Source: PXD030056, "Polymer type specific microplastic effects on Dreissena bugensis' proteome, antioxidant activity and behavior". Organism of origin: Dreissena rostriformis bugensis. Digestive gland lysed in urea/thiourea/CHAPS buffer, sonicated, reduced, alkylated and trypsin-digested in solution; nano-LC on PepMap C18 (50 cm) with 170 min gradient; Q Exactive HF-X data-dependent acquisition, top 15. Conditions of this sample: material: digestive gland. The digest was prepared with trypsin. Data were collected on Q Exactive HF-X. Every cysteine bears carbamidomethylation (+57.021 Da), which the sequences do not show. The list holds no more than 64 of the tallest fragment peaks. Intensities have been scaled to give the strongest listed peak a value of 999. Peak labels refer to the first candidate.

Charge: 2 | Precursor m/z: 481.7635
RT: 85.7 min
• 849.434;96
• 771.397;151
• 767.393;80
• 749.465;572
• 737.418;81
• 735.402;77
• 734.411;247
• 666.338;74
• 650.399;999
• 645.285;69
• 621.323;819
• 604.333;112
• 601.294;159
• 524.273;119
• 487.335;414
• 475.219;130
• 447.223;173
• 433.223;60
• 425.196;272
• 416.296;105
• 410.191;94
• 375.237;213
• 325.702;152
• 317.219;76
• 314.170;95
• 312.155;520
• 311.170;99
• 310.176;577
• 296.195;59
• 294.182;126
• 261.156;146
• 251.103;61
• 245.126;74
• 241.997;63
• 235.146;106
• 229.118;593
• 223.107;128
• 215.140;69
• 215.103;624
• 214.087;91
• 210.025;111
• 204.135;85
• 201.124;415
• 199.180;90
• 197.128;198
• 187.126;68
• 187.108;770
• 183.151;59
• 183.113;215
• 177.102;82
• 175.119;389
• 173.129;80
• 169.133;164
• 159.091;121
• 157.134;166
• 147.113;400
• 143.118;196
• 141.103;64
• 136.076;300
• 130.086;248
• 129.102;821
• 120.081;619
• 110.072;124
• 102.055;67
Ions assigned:
147.11  y1
310.18  y2
524.27  y4
621.32  y5
311.17  y5++
734.41  y6
849.43  y7
229.12  b2
129.10  y1-H2O
130.09  y1-NH3
201.12  a2
312.16  int. PVD
475.22  int. PVDY
136.08  imm(Y)
Peptide matches:
1. LDLPVDYK [99%]
Modifications: none | Calculated mass: 961.5120 Da | Precursor mass error: +0.4 ppm | Intensity explained: 37% | Precursor neutral mass: 961.512 Da